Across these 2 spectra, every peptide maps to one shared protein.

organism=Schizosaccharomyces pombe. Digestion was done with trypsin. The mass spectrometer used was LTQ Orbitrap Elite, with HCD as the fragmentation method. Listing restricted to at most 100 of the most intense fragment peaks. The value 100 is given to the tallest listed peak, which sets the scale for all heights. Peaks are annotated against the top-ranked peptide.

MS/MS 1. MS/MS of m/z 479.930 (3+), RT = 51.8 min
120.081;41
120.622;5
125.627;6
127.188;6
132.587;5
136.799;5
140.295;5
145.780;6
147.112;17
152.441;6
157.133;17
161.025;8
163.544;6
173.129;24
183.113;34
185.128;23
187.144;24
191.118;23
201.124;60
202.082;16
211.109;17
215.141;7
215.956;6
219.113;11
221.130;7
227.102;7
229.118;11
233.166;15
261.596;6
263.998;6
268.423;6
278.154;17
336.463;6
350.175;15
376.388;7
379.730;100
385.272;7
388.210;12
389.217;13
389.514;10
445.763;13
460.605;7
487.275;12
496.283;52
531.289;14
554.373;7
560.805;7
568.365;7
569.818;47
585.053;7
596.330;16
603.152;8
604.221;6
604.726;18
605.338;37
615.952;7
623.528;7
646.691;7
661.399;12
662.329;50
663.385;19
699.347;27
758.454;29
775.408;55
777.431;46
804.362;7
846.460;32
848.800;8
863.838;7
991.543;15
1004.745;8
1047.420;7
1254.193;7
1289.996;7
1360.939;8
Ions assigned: [(120.081, "F immonium"), (147.112, "y1"), (201.124, "a2"), (211.109, "b2-H2O"), (229.118, "b2"), (389.217, "y7^2+"), (445.763, "y8^2+"), (487.275, "y9-H2O^2+"), (496.283, "y9^2+"), (560.805, "y10-H2O^2+"), (569.818, "y10^2+"), (596.330, "y11-H2O^2+"), (605.338, "y11^2+"), (663.385, "y6"), (775.408, "b7"), (777.431, "y7")]
Possible identities:
1) EVAFTINGMSLKK, probability 0.99

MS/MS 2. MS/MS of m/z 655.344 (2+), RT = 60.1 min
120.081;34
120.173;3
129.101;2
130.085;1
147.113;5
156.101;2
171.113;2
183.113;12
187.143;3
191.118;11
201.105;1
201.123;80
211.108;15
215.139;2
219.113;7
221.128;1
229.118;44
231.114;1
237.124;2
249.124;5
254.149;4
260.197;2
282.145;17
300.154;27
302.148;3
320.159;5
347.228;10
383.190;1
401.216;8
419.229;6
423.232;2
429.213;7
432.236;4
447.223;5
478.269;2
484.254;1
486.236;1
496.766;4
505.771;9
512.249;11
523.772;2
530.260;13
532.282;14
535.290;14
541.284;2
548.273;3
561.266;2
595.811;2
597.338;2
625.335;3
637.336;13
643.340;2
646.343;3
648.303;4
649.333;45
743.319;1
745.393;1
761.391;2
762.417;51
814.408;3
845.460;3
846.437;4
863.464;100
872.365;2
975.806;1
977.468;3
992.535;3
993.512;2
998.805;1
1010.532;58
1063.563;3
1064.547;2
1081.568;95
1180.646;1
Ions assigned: [(120.081, "F immonium"), (129.101, "y1-H2O"), (130.085, "y1-NH3"), (147.113, "y1"), (171.113, "VA internal"), (187.143, "TI-CO internal"), (191.118, "AF-CO internal"), (201.123, "a2"), (211.108, "b2-H2O"), (215.139, "TI internal"), (219.113, "AF internal"), (221.128, "FT-CO internal"), (229.118, "b2"), (231.114, "FT-H2O internal"), (249.124, "FT internal"), (260.197, "y2"), (282.145, "b3-H2O"), (300.154, "b3"), (302.148, "AFT-H2O internal"), (320.159, "AFT internal"), (347.228, "y3"), (419.229, "a4"), (423.232, "y8-H2O^2+"), (429.213, "b4-H2O"), (432.236, "y8^2+"), (447.223, "b4"), (478.269, "y4"), (496.766, "y9-H2O^2+"), (505.771, "y9^2+"), (530.260, "b5-H2O"), (532.282, "y10-H2O^2+"), (535.290, "y5"), (541.284, "y10^2+"), (548.273, "b5"), (643.340, "b6-H2O"), (646.343, "precursor-H2O^2+"), (649.333, "y6"), (745.393, "y7-NH3"), (762.417, "y7"), (814.408, "b8-H2O"), (845.460, "y8-H2O"), (846.437, "y8-NH3"), (863.464, "y8"), (993.512, "y9-NH3"), (1010.532, "y9"), (1063.563, "y10-H2O"), (1064.547, "y10-NH3"), (1081.568, "y10"), (1180.646, "y11")]
Possible identities:
1) EVAFTINGMSLK, probability 0.99

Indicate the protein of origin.
Large ribosomal subunit protein uL22A (rpl1701, O14339).

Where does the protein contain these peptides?
EVAFTINGMSLK (31-42), EVAFTINGMSLKK (31-43).

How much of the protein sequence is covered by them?
Together they cover 13 out of 187 residues (7%).